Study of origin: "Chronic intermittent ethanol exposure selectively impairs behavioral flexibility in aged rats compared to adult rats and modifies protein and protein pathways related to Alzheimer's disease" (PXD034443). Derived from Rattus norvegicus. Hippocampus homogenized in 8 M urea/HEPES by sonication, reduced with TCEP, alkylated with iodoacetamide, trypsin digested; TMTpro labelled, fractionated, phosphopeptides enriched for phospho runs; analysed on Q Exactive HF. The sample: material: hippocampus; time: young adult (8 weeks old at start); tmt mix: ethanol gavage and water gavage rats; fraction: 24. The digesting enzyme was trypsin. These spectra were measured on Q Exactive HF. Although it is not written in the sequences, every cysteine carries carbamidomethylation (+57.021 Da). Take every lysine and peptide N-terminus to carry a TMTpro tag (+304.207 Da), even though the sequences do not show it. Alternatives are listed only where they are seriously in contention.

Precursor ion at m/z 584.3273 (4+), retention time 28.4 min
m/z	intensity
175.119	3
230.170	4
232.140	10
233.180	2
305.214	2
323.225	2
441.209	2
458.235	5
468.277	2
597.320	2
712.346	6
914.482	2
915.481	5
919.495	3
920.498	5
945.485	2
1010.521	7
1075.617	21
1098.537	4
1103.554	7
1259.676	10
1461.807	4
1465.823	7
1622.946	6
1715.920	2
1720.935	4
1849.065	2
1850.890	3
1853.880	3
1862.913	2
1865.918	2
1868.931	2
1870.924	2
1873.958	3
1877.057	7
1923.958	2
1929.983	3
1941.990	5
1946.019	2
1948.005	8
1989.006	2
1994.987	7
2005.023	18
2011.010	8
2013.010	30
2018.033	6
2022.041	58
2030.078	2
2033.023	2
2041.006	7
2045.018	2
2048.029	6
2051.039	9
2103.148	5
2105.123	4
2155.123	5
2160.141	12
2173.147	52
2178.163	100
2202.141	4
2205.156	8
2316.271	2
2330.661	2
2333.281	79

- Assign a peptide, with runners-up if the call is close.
  YEDKDGKQPEGR
Match confidence: near certain
Close rivals: none close

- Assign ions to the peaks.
  175.12 -> y1, 232.14 -> y2, 305.21 -> intact tag, 441.21 -> y4-17, 458.24 -> y4, 468.28 -> b1, 597.32 -> b2, 712.35 -> b3, 1075.62 -> y7, 1259.68 -> b5, 1622.95 -> y9, 1720.94 -> y10-17, 1849.07 -> a8, 1877.06 -> b8, 2103.15 -> b10

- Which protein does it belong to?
  Aflatoxin B1 aldehyde reductase member 2 (Akr7a2, Q8CG45), residues 247 to 258.

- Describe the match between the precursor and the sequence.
  The calculated m/z is 584.3272, so the error is +0.2 ppm.